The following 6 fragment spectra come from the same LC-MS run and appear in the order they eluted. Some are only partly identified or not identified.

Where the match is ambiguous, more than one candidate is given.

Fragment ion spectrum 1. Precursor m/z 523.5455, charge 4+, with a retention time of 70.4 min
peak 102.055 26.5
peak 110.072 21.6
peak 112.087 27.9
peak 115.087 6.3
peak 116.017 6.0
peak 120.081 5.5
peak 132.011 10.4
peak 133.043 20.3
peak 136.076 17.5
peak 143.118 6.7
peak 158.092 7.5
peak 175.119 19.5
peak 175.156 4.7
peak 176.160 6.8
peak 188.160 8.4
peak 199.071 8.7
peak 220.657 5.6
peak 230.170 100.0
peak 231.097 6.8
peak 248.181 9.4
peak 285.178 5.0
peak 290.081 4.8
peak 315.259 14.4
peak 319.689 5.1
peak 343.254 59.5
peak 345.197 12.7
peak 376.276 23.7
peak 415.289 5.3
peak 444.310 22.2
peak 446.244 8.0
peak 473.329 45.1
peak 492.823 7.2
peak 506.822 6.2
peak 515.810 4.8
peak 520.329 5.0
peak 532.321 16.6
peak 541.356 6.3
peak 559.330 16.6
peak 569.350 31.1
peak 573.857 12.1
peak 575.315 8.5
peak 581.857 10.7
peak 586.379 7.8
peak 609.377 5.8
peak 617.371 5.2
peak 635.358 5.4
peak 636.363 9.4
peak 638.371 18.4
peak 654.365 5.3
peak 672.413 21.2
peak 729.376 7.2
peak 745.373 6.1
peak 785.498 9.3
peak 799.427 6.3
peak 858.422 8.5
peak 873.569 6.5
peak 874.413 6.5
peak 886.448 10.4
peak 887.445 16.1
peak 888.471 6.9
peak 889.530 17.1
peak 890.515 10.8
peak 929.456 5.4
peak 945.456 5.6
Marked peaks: none made
Putative IDs: unknown

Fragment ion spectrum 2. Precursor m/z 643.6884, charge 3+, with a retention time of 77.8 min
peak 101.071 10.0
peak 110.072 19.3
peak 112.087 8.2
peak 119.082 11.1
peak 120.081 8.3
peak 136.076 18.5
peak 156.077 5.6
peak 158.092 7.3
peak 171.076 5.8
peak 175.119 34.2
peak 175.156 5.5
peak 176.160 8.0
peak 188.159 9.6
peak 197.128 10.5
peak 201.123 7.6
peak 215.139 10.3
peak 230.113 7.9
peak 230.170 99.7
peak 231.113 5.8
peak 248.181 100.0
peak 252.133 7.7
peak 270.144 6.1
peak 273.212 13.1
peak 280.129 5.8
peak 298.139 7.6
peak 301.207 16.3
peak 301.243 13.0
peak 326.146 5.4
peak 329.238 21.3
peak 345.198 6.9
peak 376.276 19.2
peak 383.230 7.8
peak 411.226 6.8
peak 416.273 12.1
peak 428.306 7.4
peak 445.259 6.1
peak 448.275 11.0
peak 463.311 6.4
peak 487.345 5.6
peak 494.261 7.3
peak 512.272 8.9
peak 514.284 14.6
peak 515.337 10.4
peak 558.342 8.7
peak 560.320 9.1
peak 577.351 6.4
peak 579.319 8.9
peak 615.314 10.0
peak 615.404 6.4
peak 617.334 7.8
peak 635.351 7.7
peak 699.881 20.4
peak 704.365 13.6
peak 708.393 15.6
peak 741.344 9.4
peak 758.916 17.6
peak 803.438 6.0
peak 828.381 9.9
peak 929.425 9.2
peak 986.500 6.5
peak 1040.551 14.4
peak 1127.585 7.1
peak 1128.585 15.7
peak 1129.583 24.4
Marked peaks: 101.071: immonium Q | 112.087: immonium R-NH3 | 158.092: y1-NH3+ | 175.119: y1+ | 230.170: intact tag | 560.320: y5+ | 617.334: y6+ | 704.365: y7+ | 803.438: y8+ | 1040.551: y11-H2O+ | 1127.585: y12-H2O+ | 1128.585: y12-NH3+
Putative IDs:
- [TMT6plex]-QEPSLSPASVSGSLGQR (possible, 60%)
- something else (possible, 40%)

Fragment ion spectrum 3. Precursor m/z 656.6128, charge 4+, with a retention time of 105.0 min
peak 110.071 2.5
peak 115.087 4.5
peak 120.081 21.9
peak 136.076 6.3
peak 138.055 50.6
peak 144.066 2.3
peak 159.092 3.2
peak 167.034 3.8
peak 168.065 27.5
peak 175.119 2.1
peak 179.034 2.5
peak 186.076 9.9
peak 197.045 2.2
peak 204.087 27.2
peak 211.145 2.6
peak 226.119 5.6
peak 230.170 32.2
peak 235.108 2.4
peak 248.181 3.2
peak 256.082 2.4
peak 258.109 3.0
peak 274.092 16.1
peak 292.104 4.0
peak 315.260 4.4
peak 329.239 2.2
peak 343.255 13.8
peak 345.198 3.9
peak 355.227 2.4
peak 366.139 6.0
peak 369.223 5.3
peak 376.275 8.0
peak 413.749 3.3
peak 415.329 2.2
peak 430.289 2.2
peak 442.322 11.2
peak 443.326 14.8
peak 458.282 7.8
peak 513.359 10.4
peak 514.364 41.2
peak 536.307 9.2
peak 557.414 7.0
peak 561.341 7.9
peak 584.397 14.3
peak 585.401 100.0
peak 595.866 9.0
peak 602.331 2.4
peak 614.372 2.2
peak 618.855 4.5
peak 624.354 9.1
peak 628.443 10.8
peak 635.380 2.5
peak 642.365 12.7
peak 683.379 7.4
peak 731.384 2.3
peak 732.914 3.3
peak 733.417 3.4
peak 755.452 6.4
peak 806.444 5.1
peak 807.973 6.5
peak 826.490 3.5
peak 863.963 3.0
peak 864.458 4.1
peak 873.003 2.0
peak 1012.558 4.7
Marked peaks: 120.081: immonium F | 230.170: intact tag | 345.198: b1+ | 376.275: y1+ | 430.289: a2+ | 458.282: b2+ | 536.307: y2+ | 561.341: y5++ | 614.372: a4+ | 618.855: y6++ | 624.354: b4-H2O+ | 635.380: y3+ | 642.365: b4+ | 683.379: y7++ | 732.914: y8++ | 733.417: y8++ M+1 | 755.452: b5+ | 806.444: y9++ | 826.490: b6+ | 863.963: y10++ | 864.458: y10++ M+1 | 1012.558: b8+
Putative IDs:
- [TMT6plex]-DLPSLAADFVEDK[TMT6plex]EVC[Carbamidomethyl]K[TMT6plex] (confident, 99%)
Formula: C108[13C]12H194N23[15N]3O36S | Calculated mass: 2622.4183 Da | Mass error: +1.4 ppm | Explained intensity: 27%

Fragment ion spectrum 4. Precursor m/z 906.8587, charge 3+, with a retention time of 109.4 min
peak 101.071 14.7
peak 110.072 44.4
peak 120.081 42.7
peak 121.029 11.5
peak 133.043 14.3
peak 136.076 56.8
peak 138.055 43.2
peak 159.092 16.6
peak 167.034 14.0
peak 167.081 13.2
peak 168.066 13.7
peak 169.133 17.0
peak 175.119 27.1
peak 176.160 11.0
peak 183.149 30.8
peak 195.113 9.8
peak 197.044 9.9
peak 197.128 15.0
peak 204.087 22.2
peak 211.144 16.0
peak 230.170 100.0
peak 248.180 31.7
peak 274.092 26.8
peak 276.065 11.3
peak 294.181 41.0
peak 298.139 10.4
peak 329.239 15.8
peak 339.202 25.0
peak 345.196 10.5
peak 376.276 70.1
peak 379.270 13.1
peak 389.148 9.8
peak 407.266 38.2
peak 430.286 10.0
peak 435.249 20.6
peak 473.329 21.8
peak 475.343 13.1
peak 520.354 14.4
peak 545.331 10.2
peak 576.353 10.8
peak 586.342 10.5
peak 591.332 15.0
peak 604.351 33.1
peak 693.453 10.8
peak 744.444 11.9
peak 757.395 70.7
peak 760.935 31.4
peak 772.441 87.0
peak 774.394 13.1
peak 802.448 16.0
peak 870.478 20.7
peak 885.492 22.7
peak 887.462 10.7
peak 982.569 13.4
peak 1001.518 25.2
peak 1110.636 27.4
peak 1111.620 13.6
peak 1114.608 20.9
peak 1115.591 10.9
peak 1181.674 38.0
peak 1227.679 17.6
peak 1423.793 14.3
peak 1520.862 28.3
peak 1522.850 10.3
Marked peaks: 101.071: immonium Q | 175.119: y1+ | 230.170: intact tag | 329.239: b1+ | 339.202: internal PIQ | 430.286: b2+ | 576.353: a4+ | 586.342: b4-H2O+ | 604.351: b4+ | 744.444: a6+ | 757.395: y7+ | 772.441: b6+ | 870.478: y8+ | 982.569: b8+ | 1001.518: y9+ | 1110.636: b9+ | 1114.608: y10+ | 1181.674: b10+ | 1227.679: y11+
Putative IDs:
- [TMT6plex]-VTSSPAPIQAP[Oxidation]PVILMLPGQSVNR picked at isotope +1 (likely, 70%)
- [TMT6plex]-VTSSPAPIQAPP[Oxidation]VILMLPGQSVNR picked at isotope +1 (unlikely, 20%)

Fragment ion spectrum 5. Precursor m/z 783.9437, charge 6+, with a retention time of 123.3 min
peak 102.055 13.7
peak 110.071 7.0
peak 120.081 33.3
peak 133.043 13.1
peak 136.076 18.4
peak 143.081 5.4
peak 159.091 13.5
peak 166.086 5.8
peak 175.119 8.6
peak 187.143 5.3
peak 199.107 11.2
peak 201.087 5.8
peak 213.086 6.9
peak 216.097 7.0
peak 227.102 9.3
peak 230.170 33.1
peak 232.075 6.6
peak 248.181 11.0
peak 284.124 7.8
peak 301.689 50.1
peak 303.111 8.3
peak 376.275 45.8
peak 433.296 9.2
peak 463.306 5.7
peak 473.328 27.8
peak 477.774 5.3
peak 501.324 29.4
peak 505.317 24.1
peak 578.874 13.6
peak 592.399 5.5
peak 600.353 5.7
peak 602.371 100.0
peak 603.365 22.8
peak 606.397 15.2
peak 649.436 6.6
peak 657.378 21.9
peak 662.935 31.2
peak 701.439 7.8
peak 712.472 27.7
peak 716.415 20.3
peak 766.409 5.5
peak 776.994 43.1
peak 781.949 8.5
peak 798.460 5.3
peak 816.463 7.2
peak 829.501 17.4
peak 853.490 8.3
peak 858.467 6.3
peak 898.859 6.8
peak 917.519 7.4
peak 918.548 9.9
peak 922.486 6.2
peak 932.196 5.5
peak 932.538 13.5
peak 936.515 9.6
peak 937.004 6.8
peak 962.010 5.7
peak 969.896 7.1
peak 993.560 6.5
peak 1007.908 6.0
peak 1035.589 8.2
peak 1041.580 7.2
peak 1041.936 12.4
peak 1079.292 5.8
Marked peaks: 102.055: immonium E | 133.043: immonium C(cam) | 143.081: internal AA | 199.107: internal EP-CO | 201.087: internal AE | 216.097: internal NT | 227.102: internal EP | 230.170: intact tag | 232.075: internal C[Carbamidomethyl]A | 284.124: internal PEG | 301.689: y3++ | 303.111: internal C[Carbamidomethyl]AA | 376.275: y1+ | 501.324: b5++ | 505.317: y2+ | 602.371: y3+ | 606.397: b7++ | 662.935: b8++ | 701.439: y4+ | 712.472: b9++ | 776.994: b10++ | 798.460: y5-H2O+ | 816.463: y5+ | 917.519: y6+ | 918.548: b13++ | 932.196: b19+++ | 932.538: b19+++ M+1 | 969.896: b20+++ | 1007.908: b21+++ | 1041.580: b22+++ | 1079.292: b23+++
Putative IDs:
- [TMT6plex]-DTVVK[TMT6plex]PLLVEPEGIEK[TMT6plex]EETLNTLLC[Carbamidomethyl]AAETDVPEK[TMT6plex] picked at isotope +2 (probable, 95%)
Formula: C197[13C]16H355N43[15N]4O67S | Calculated mass: 4695.5955 Da | Explained intensity: 61%

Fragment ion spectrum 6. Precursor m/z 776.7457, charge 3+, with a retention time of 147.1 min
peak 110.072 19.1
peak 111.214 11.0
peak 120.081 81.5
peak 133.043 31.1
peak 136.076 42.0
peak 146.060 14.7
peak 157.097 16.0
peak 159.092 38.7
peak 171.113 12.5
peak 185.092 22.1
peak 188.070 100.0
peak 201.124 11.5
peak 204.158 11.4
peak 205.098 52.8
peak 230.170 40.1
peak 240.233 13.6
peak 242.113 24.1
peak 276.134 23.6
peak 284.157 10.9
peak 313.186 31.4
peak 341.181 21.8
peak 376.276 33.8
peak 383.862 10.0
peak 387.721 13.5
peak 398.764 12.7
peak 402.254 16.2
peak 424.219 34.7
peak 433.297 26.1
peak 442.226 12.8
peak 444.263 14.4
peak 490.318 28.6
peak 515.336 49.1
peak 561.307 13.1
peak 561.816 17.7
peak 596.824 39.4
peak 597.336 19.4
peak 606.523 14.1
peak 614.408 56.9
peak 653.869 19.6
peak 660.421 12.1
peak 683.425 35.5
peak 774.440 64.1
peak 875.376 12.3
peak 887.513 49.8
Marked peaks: 120.081: immonium F | 133.043: immonium C(cam) | 136.076: immonium Y | 159.092: immonium W | 205.098: y1+ | 230.170: intact tag | 242.113: internal PSG | 276.134: y2+ | 341.181: internal PSGV | 402.254: b2+ | 442.226: internal PSGVT | 515.336: b3+ | 614.408: b4+ | 774.440: b5+ | 887.513: b6+
Putative IDs:
- [TMT6plex]-ATLVC[Carbamidomethyl]LISDFYPSGVTVAW (probable, 90%)
Formula: C106[13C]4H167N22[15N]O30S | Calculated mass: 2327.2074 Da | Mass error: +3.4 ppm | Explained intensity: 49%

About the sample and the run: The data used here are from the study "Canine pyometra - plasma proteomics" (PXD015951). Source organism: Canis lupus familiaris. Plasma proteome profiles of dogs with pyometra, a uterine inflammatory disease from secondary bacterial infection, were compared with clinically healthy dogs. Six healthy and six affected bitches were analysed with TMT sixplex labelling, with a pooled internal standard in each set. Conditions of this sample: material: blood plasma. Proteins were digested with trypsin. Mass spectrometer: Q Exactive Plus.